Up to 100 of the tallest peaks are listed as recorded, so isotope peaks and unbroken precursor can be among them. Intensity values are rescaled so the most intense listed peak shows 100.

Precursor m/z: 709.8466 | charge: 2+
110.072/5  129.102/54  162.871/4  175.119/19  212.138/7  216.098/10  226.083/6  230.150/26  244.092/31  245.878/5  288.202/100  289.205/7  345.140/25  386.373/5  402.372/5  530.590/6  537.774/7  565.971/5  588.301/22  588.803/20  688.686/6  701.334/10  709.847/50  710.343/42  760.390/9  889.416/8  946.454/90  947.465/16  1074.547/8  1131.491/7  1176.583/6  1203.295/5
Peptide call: NETKGESAAQDIR (confident, 99%)
Mods: none; Monoisotopic mass: 1417.6797 Da; Error: -0.8 ppm; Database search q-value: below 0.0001; Observed mass: 1417.679 Da
Fragment matches: y1 at 175.119, int(TK-H2O) at 212.138, a2 at 216.098, b2-H2O at 226.083, int(TK) at 230.150, b2 at 244.092, y2 at 288.202, y2 13C at 289.205, b3 at 345.140, y10²⁺ at 537.774, y11²⁺ at 588.301, y11²⁺ 13C at 588.803, prec-NH3²⁺ at 701.334, prec²⁺ at 709.847, prec²⁺ 13C at 710.343, y7 at 760.390, y9 at 946.454, y9 13C at 947.465, y10 at 1074.547, b11 at 1131.491

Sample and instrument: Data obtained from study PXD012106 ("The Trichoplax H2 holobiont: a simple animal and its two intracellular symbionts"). Organism of origin: Trichoplax sp. H2. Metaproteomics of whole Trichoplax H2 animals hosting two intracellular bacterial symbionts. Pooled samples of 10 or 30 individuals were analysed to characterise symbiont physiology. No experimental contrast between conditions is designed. Experimental condition: material: whole animals. Digestion was done with trypsin. Tandem mass spectra were obtained on Q Exactive by means of HCD fragmentation.